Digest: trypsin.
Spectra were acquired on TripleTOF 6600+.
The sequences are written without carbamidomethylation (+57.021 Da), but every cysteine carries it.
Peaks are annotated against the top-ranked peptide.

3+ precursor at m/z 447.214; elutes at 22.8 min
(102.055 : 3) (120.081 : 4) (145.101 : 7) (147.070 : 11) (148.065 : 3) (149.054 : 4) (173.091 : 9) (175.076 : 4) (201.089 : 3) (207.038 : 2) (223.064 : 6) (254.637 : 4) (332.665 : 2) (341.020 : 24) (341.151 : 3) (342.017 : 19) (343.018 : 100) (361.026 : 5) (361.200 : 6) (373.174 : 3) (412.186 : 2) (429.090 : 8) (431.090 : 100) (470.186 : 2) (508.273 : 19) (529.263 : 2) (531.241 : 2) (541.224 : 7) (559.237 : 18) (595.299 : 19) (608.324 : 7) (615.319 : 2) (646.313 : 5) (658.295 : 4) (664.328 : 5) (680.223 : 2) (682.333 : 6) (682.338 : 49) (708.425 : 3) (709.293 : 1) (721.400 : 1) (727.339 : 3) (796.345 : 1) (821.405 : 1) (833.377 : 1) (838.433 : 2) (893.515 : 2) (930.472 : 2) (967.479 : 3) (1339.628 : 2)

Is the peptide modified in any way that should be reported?
Modifications to report: none.

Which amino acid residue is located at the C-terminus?
Arginine (R).

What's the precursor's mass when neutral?
A neutral mass of 1338.620 Da follows from (m/z − 1.00728) × 3.

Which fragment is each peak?
361.200: y2 +WR; 508.273: y3 +F; 254.637: y3²⁺; 595.299: y4 +S; 682.333: y5 +S; 838.433: y7 +GV; 967.479: y8 +E; 173.091: b2 +TA; 373.174: b4 +AE; 559.237: b6 +EG; 658.295: b7 +V; 664.328: y5-H2O; 332.665: y5-H2O²⁺; 821.405: y7-NH3; 541.224: b6-H2O; 727.339: b8-H2O; 531.241: a6; 1339.628: p; 102.055: E immonium; 120.081: F immonium

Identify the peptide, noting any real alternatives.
{"TAAEEGVSSFWR": 0.99}

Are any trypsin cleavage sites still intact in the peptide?
Count: 0.

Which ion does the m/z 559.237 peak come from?
You are looking at b6 at m/z 559.237, which corresponds to the first 6 residues (TAAEEG), charge 1+.

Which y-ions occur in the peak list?
y2, y3, y4, y5, y7 and y8.